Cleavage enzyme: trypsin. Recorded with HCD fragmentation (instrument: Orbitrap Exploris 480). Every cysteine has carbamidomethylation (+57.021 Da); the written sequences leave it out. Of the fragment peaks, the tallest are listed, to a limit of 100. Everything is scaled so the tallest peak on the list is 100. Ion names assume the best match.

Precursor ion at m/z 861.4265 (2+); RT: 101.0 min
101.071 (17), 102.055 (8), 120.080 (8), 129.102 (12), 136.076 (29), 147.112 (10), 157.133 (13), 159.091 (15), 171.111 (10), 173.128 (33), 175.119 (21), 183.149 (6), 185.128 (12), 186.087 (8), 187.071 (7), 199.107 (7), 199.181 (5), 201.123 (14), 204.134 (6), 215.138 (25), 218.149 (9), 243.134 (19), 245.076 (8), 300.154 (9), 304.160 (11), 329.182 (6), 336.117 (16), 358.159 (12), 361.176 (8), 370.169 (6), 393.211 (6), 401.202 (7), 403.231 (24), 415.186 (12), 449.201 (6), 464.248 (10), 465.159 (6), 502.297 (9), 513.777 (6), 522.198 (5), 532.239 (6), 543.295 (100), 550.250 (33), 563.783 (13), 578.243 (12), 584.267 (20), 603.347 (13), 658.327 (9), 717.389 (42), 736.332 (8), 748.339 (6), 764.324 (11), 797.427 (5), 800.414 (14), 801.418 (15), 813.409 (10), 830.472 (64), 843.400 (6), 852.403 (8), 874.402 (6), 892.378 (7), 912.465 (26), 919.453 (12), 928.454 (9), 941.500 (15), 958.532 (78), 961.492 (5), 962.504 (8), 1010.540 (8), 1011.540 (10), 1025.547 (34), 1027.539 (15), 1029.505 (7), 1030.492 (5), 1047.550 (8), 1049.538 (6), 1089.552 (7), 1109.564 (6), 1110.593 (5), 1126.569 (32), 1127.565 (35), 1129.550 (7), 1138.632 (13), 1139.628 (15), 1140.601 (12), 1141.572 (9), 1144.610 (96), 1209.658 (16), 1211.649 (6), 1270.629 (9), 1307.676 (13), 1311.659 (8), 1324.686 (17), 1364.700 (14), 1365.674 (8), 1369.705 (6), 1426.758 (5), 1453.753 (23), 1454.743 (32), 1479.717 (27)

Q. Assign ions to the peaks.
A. immonium Q 101.071, immonium E 102.055, immonium Y 136.076, immonium W 159.091, y(1) 175.119, a(2) 215.138, b(2) 243.134, y(2) 304.160, int(LNT) 329.182, int(DGY) 336.117, b(3) 358.159, y(3) 403.231, b(4) 415.186, int(EDGY) 465.159, y(4) 502.297, int(DGYW) 522.198, a(5) 550.250, b(5) 578.243, y(5) 603.347, y(6) 717.389, a(6) 736.332, b(6) 764.324, y(7) 830.472, b(7) 892.378, y(8)-NH3 941.500, y(8) 958.532, y(9)-NH3 1127.565, y(9) 1144.610, y(10) 1307.676, y(11) 1364.700, y(12) 1479.717

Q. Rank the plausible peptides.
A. LEDGYWQLNTVVER (prob. 99%)

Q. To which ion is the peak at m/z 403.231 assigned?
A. Ion y(3) is the peak at m/z 403.231: the last 3 residues (VER), charge 1+.